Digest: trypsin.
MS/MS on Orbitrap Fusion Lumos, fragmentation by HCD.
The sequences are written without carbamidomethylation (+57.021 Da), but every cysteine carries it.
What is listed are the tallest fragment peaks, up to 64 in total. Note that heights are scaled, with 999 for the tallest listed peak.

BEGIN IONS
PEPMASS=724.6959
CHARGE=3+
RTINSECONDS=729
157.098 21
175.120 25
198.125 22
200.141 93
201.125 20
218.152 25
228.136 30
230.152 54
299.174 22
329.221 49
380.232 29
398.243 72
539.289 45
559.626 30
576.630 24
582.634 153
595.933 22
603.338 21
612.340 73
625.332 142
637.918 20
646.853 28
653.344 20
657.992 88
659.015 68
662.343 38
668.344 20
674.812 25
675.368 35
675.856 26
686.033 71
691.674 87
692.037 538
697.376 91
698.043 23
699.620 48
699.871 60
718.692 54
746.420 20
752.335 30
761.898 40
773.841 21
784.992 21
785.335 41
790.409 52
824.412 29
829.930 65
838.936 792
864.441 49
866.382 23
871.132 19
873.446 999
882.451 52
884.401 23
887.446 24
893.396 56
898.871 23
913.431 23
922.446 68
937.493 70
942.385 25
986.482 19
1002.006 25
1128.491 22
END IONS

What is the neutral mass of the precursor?
2171.066 Da = 3 × (m/z − 1.00728).

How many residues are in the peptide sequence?
Residue count: 20.

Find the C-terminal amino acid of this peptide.
Residue: arginine (R).

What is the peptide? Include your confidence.
VTKS(ph)PGETSKPRPFAGGGYR 0.99

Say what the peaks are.
* 873.446 = y17-H3PO4++
* 838.936 = y16++
* 692.037 = prec-H3PO4+++
* 697.376 = y13++
* 657.992 = y18+++
* 691.674 = y19+++
* 398.243 = b4-H3PO4
* 937.493 = y18-H3PO4++
* 829.930 = y16-H2O++
* 230.152 = internal-TK
* 718.692 = prec-H2O+++
* 790.409 = y15++
* 329.221 = b3
* 539.289 = y10++
* 761.898 = y14++
* 824.412 = y8
* 646.853 = y12++
* 175.120 = y1
* 913.431 = y17-H2O++
* 603.338 = y11++
* 201.125 = b2
* 986.482 = y18++